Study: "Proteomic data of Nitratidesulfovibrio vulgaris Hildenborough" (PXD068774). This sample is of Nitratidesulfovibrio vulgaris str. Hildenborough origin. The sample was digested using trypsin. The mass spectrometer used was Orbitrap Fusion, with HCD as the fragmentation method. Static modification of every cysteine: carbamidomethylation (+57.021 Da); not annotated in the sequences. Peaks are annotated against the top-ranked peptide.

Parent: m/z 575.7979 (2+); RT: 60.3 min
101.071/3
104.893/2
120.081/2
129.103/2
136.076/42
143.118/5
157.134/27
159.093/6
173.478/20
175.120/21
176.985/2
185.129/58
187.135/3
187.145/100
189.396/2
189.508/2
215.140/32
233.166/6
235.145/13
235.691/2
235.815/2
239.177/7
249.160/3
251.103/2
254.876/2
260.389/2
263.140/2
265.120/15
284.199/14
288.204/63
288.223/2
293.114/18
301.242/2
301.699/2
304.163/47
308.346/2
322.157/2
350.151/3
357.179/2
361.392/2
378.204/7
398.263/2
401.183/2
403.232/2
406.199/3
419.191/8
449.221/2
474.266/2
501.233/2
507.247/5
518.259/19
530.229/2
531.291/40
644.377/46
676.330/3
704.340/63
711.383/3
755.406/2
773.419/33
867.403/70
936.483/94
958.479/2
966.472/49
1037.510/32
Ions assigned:
175.12: y1 +R
304.16: y2 +E
419.19: y3 +D
518.26: y4 +V
704.34: y5 +W
867.40: y6 +Y
966.47: y7 +V
1037.51: y8 +A
185.13: b2 +IA
284.20: b3 +V
401.18: y3-H2O
501.23: y4-NH3
958.48: b8-H2O
157.13: a2
235.15: int VY-CO
263.14: int VY
322.16: int YW-CO
350.15: int YW
449.22: int VYW
530.23: int WVDE
136.08: imm(Y)
159.09: imm(W)
Likeliest peptide: IAVYWVDER
Confidence: 99%
Mods: none
Molecular formula: C54H79N13O15
Error: -0.5 ppm
Intensity explained: 47%
Backbone bonds with an ion: 8 of 8
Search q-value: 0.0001
Source protein: 6-phosphogluconolactonase (pgl, Q729N7)
Protein positions: 73-81
Neutral mass: 1149.581 Da
Another precursor seems to contribute: TLYELGADIR, charge 2, m/z 575.81; its peaks: b2 215.14, y2 288.20, b3 378.20, y3 403.23, y4 474.27, b4 507.25, y5 531.29, y6 644.38, y7 773.42, y8 936.48